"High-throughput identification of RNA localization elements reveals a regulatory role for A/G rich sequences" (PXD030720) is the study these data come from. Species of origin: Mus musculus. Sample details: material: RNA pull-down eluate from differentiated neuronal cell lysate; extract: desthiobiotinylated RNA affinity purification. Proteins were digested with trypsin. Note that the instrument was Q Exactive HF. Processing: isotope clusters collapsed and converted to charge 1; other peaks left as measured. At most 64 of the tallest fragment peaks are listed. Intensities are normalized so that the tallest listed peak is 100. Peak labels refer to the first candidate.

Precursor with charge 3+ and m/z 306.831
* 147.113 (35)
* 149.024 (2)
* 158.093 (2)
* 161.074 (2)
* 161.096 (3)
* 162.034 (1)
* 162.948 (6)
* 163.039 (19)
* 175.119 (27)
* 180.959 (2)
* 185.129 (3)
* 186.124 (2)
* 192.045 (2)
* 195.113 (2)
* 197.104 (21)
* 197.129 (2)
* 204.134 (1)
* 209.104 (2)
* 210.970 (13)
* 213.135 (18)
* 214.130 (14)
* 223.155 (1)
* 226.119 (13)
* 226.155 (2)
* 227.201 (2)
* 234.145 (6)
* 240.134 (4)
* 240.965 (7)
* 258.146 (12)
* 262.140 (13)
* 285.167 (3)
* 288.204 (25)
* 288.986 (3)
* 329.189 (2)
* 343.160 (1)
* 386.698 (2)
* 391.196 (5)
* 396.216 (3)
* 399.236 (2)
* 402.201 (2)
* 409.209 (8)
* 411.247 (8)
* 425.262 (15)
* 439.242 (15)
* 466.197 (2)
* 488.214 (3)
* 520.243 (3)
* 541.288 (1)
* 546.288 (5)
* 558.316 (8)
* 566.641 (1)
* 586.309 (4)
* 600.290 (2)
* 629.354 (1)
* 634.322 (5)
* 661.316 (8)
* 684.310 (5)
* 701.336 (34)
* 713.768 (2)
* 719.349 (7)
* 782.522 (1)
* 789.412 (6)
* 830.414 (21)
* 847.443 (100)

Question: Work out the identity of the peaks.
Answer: 147.11 (y1); 262.14 (y2); 409.21 (y3); 634.32 (y5); 847.44 (y7); 285.17 (b3); 391.20 (y3-H2O); 520.24 (y4-NH3); 830.41 (y7-NH3); 439.24 (internal GRPQ); 488.21 (internal PQFD)

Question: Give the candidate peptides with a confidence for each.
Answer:
#1 AGRPQFDK, confident

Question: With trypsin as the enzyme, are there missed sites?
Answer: Missed sites: 0.

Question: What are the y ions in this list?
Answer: y1, y2, y3, y5 and y7.

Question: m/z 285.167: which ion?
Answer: At m/z 285.167: b3, corresponding to the first 3 residues (AGR), charge 1+.